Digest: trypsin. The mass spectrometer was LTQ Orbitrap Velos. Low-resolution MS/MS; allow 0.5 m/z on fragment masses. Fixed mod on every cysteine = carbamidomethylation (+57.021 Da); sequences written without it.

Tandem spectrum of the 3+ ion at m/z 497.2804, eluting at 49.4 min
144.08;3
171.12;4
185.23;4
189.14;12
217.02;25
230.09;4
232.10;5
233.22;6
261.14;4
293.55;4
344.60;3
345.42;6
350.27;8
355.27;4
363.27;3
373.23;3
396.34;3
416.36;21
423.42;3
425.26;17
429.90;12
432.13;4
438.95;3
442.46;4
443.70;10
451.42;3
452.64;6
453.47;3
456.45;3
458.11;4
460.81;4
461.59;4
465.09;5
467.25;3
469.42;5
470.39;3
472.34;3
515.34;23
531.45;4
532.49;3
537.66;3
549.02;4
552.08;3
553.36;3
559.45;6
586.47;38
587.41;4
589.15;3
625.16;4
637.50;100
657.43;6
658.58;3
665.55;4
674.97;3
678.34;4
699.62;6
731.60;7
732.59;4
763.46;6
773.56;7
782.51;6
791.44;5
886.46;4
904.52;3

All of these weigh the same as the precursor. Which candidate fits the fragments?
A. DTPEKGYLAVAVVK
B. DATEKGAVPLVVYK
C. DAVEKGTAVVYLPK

The answer is A. The counts of b and y ions that match are 16 for A, 1 for B and 1 for C.

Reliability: 99%
Annotation: y3 at 345.42, y4 at 416.36, y5 at 515.34, y6 at 586.47, y7 at 699.62, y12++ at 637.50, b2 at 217.02, b7 at 791.44, b8 at 904.52, b4-H2O at 425.26, b5-H2O at 553.36, b8-H2O++ at 443.70, a2 at 189.14, y6 13C at 587.41